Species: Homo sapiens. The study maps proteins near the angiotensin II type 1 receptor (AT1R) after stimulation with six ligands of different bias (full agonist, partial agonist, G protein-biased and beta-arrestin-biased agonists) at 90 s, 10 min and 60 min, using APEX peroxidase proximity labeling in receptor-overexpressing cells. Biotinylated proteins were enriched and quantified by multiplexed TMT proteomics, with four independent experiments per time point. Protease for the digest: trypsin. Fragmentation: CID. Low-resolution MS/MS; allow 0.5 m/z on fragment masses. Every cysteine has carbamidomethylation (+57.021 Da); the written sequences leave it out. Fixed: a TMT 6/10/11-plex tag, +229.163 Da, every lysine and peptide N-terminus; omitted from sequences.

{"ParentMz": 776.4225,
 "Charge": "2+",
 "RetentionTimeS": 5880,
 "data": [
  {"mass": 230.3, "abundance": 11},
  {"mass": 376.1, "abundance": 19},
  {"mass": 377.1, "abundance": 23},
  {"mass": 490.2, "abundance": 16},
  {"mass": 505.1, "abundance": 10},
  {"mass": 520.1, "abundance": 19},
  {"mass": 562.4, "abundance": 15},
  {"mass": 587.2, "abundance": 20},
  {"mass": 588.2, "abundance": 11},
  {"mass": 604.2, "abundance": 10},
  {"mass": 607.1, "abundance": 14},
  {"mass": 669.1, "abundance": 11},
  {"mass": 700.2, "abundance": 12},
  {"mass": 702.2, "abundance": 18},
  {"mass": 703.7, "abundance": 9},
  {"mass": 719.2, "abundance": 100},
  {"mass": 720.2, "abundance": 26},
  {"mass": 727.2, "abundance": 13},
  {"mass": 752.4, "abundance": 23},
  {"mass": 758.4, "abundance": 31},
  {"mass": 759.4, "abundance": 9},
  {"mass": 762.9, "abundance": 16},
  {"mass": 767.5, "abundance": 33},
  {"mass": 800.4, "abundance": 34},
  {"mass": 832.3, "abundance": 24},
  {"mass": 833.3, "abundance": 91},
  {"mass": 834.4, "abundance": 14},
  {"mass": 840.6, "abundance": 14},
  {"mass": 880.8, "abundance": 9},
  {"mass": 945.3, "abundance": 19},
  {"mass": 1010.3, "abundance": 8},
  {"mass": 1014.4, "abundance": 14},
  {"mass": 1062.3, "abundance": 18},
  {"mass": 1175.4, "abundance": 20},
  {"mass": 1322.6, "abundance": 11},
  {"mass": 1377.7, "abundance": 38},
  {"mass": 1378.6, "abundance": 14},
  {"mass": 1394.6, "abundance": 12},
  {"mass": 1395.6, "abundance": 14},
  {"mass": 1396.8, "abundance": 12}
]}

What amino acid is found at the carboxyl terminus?
R, arginine.

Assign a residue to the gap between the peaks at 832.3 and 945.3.
Gap 113.0: leucine or isoleucine (L/I), residue mass 113.1.

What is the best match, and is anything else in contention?
FLNDLLSVMDR (0.99)

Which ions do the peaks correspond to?
719.2,b4
833.3,y7
1377.7,b10
767.5,parent-H2O^2
720.2,y6
832.3,b5
377.1,b1
587.2,b3-NH3
1175.4,y10
945.3,b6
520.1,y4
702.2,b4-NH3 or y6-H2O
1062.3,y9
490.2,b2
1378.6,b10 isotope
607.1,y5
1014.4,b7-H2O
834.4,y7 isotope
604.2,b3

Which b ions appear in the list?
b1, b2, b3, b4, b5, b6 and b10.

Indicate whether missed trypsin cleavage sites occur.
The peptide contains none.

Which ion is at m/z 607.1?
m/z 607.1 is labelled y5, which refers to the last 5 residues (SVMDR), charge 1+.

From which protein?
Dedicator of cytokinesis protein 7 (DOCK7, Q96N67), residues 1077 to 1087.